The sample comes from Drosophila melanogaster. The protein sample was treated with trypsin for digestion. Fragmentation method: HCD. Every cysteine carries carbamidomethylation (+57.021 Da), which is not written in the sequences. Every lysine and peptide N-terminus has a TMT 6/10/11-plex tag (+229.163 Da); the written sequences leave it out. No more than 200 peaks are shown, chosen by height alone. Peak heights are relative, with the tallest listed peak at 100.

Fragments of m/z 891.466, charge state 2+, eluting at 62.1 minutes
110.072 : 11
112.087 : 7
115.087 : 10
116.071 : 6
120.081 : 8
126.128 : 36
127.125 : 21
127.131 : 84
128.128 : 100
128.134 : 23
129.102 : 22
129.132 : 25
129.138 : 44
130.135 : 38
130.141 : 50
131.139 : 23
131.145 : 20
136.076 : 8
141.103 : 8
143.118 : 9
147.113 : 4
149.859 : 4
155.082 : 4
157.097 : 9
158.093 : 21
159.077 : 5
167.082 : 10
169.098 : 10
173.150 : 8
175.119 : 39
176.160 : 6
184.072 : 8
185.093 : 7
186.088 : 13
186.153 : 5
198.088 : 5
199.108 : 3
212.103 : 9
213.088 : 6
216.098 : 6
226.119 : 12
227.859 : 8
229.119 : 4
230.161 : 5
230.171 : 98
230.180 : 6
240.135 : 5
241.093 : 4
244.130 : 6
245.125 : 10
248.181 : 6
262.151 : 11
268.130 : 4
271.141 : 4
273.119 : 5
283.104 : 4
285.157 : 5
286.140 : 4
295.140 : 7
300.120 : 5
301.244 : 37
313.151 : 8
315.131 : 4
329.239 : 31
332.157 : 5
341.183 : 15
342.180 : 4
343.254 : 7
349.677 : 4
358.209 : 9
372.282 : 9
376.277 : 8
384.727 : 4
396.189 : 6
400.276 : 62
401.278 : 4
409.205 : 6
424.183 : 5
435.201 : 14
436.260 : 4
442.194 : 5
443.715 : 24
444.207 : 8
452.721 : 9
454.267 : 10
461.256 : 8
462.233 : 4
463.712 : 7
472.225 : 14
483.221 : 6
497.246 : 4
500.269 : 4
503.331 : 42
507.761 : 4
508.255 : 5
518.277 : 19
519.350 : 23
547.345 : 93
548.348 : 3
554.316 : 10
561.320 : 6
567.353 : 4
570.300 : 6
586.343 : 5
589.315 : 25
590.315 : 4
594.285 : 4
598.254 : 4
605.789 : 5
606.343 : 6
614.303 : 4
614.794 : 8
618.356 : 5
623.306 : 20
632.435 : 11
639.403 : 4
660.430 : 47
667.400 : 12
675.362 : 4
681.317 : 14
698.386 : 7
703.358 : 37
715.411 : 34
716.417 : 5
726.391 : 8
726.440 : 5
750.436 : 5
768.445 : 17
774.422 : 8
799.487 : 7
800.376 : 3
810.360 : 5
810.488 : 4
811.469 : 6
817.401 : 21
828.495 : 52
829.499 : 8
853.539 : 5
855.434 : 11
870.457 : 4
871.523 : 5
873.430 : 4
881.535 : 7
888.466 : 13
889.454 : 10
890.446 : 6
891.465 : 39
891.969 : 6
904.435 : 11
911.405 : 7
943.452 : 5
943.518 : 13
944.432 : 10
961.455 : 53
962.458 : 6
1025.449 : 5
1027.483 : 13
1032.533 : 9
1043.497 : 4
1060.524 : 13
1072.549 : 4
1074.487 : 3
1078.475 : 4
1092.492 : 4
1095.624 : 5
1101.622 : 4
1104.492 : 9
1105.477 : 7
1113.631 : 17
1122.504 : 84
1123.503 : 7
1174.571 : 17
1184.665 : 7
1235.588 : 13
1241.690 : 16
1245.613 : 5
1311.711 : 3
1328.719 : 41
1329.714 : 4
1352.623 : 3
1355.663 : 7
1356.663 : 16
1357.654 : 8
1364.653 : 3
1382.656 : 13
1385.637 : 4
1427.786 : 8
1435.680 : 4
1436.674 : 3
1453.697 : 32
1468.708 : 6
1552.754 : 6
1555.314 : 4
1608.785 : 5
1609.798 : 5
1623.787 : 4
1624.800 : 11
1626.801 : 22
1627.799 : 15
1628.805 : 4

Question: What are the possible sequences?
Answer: VAFIPNTESSSASSR, confident

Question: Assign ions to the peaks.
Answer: [(112.087, "imm R-NH3"), (120.081, "imm F"), (126.128, "reporter"), (127.125, "reporter"), (127.131, "reporter"), (128.128, "reporter"), (128.134, "reporter"), (129.132, "reporter"), (129.138, "reporter"), (130.135, "reporter"), (130.141, "reporter"), (131.139, "reporter"), (131.145, "reporter"), (158.093, "y1-NH3"), (175.119, "y1"), (230.171, "cleaved tag"), (245.125, "y2-NH3"), (262.151, "y2"), (295.140, "int. PNT-H2O"), (301.244, "a1"), (313.151, "int. PNT"), (329.239, "b1"), (332.157, "y3-NH3"), (372.282, "a2"), (400.276, "b2"), (401.278, "b2 M+1"), (442.194, "int. PNTE"), (519.350, "a3"), (547.345, "b3"), (548.348, "b3 M+1"), (594.285, "y6"), (632.435, "a4"), (660.430, "b4"), (681.317, "y7"), (810.360, "y8"), (871.523, "b6"), (891.465, "precursor 2+"), (891.969, "precursor 2+ M+1"), (911.405, "y9"), (1025.449, "y10"), (1101.622, "b8"), (1104.492, "y11-H2O"), (1105.477, "y11-NH3"), (1122.504, "y11"), (1123.503, "y11 M+1"), (1235.588, "y12"), (1364.653, "y13-H2O"), (1382.656, "y13"), (1435.680, "y14-H2O"), (1436.674, "y14-H2O M+1"), (1453.697, "y14")]

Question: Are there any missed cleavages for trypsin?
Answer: No site was missed.

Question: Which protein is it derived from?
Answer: UDP-glucose:glycoprotein glucosyltransferase (Uggt, Q09332), residues 785 to 799.

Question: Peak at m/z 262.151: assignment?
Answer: The ion observed at m/z 262.151 is y2. It represents the last 2 residues (SR), charge 1+.

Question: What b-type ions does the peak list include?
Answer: b1, b2, b3, b4, b6 and b8.